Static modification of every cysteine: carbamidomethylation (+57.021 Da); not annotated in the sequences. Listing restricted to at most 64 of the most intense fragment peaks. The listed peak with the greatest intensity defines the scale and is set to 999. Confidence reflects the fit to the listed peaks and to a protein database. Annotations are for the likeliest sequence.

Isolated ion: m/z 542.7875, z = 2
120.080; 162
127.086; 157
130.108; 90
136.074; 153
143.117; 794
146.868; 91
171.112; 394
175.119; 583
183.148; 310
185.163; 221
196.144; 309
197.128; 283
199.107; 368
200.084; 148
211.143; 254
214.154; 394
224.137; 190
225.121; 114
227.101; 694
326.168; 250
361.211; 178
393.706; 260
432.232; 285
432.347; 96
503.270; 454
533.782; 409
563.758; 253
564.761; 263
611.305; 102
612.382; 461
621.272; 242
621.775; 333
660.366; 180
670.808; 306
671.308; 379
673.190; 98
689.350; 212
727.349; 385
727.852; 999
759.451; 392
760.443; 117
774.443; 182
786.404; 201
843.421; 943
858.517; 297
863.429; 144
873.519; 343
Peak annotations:
ion	m/z
y1	175.119
a2	214.154
b2-H2O	224.137
b2-NH3	225.121
y6++	393.706
y3	432.232
y4	503.270
precursor-H2O++	533.782
y5	689.350
y6	786.404
y7	843.421
Putative IDs:
1. QLGPWAAWR: firm
Modified residues: none | Molecular formula: C52H73N15O11 | Theoretical neutral mass: 1083.5614 Da | Matched intensity: 28% | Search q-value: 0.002 | Protein match: Endoribonuclease dcr-1 (dcr-1, P34529) | Stretches of unproven order: Q1-L2, A7-W8

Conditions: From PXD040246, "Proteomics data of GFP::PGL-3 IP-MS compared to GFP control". The sample material stems from Caenorhabditis elegans. The sample: material: embryos; treatment: heat stress (26 °C); extract: GFP-Trap immunoprecipitation. The protein sample was treated with trypsin for digestion. Instrument: Orbitrap Exploris 480 (fragmentation by HCD).